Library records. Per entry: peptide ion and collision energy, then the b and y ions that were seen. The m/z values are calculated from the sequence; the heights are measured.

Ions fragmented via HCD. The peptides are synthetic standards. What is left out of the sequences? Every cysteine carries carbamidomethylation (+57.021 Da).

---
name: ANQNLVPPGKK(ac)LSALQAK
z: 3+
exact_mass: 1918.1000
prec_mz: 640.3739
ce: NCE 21
peak_mz: [640.3903, 689.9245, 803.4880, 746.4665, 867.5173, 541.2729, 591.8639, 617.3617, 186.0873, 314.1459, 428.1888, 595.3380, 651.8801, 730.4457]
RelativeIntensity: [999, 150, 80, 40, 40, 30, 20, 20, 10, 10, 10, 10, 10, 10]
label: ["y12²⁺", "y13²⁺", "y15²⁺", "y14²⁺", "y16²⁺", "b5", "y11²⁺", "y6", "b2", "b3", "b4", "b11²⁺", "b12²⁺", "y7"]

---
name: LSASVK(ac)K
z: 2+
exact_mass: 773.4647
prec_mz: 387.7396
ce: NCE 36
peak_mz: [317.2183, 661.3879, 503.3188, 574.3559, 416.2867, 201.1234, 147.1128]
RelativeIntensity: [999, 240, 200, 160, 150, 140, 90]
label: ["y2", "y6", "y4", "y5", "y3", "b2", "y1"]

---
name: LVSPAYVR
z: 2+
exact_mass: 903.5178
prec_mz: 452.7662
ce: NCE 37
peak_mz: [692.3726, 605.3406, 175.1190, 508.2878, 213.1598, 303.1739, 437.2507, 791.4410, 274.1874, 300.1918]
RelativeIntensity: [999, 589, 569, 549, 340, 340, 310, 120, 70, 30]
label: ["y6", "y5", "y1", "y4", "b2", "y5²⁺", "y3", "y7", "y2", "b3"]

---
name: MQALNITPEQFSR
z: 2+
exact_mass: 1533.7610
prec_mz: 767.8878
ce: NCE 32
peak_mz: [331.1435, 260.1064, 763.3734, 864.4210, 1091.5480, 1275.6692, 977.5051, 1204.6321, 537.2780, 444.2275, 558.2704, 175.1190, 409.2194, 262.1510, 671.3545, 666.3206, 772.4022]
RelativeIntensity: [999, 949, 899, 899, 649, 380, 350, 270, 150, 90, 80, 70, 70, 60, 60, 30, 10]
label: ["b3", "b2", "y6", "y7", "y9", "y11", "y8", "y10", "y4", "b4", "b5", "y1", "y3", "y2", "b6", "y5", "b7"]

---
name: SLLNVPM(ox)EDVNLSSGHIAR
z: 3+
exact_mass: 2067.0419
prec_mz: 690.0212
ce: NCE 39
peak_mz: [727.3846, 201.1234, 175.1190, 954.5115, 840.4686, 1297.6495, 640.3525, 314.2074, 1053.5800, 1168.6069, 246.1561, 553.3205, 428.2504, 771.3725, 359.2401, 527.3188]
RelativeIntensity: [999, 929, 779, 719, 430, 400, 330, 280, 260, 190, 170, 150, 110, 110, 90, 90]
label: ["y7", "b2", "y1", "y9", "y8", "y12", "y6", "b3", "y10", "y11", "y2", "y5", "b4", "y14²⁺", "y3", "b5"]

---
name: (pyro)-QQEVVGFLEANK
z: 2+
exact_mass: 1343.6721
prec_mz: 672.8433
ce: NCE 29
peak_mz: [778.4094, 369.1405, 468.2089, 877.4778, 240.0979, 574.3195, 567.2773, 332.1928, 461.2354, 624.2988, 721.3879, 261.1557, 976.5462, 147.1128, 1105.5887, 617.3273, 771.3672, 439.2425]
RelativeIntensity: [999, 879, 629, 579, 320, 200, 130, 120, 120, 100, 90, 80, 70, 50, 30, 20, 20, 10]
label: ["y7", "b3", "b4", "y8", "b2", "y5", "b5", "y3", "y4", "b6", "y6", "y2", "y9", "y1", "y10", "y11²⁺", "b7", "y8²⁺"]

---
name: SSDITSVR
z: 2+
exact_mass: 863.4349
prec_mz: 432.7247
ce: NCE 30
peak_mz: [462.2671, 690.3781, 575.3511, 290.0983, 175.1190, 175.0713, 361.2194, 777.4101, 274.1874, 288.1792, 403.1823]
RelativeIntensity: [999, 759, 470, 320, 270, 240, 230, 100, 20, 20, 10]
label: ["y4", "y6", "y5", "b3", "y1", "b2", "y3", "y7", "y2", "y5²⁺", "b4"]

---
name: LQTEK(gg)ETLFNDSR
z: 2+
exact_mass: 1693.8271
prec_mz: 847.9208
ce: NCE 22
peak_mz: [727.3495, 638.2892, 1453.6918, 981.4636, 242.1499, 852.4210, 262.1510, 491.2209, 791.3788, 1223.6014, 1057.5524, 751.3734, 714.3781, 843.4207, 1204.6208, 1433.6907, 944.4683, 1352.6440, 472.2402, 343.1976, 377.1779, 612.3044, 1318.6637, 175.1190]
RelativeIntensity: [999, 519, 470, 430, 360, 340, 290, 290, 280, 280, 270, 240, 190, 190, 190, 190, 140, 130, 120, 100, 100, 70, 70, 60]
label: ["y11²⁺", "y5", "y11", "y8", "b2", "y7", "y2", "y4", "y12²⁺", "y9", "b8", "y6", "b5", "b6", "b9", "b11", "b7", "y10", "b4", "b3", "y3", "y9²⁺", "b10", "y1"]